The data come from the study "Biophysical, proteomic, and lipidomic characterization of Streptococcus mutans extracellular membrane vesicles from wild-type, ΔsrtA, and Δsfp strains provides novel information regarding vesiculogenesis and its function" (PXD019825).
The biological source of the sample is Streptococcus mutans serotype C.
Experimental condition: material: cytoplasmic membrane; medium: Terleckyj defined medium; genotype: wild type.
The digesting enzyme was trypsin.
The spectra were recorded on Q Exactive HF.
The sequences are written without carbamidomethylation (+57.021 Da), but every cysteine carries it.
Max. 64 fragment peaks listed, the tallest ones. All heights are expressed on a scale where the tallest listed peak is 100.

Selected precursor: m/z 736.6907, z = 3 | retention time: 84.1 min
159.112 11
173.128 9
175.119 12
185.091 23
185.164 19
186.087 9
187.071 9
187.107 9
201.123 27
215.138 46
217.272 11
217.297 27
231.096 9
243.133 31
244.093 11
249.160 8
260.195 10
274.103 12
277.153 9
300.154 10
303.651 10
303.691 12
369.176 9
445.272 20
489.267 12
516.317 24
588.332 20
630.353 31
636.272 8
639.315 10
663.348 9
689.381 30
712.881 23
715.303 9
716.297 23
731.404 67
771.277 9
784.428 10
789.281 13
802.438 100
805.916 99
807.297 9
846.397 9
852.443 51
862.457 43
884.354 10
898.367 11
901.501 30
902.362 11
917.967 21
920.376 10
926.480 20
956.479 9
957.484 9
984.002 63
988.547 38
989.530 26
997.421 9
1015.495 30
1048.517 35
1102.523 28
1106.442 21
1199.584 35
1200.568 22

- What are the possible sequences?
  ITDNMTGIYPSYYTVENVK
Confidence: confident

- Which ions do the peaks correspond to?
    489.267 y4
  588.332 y5
  689.381 y6
  852.443 y7
  1015.495 y8
  1102.523 y9
  1199.584 y10
  215.138 b2
  846.397 b8
  715.303 b7-H2O
  716.297 b7-NH3
Apparently also in the isolation window: SGETEDSTIADISVATNAGQIK, 3+, precursor 736.36. Ions: y2 260.195, b3 274.103, y4 445.272, y6 630.353, y7 731.404, y8 802.438, b8 807.297, y9 901.501, b9 920.376, b11 1106.442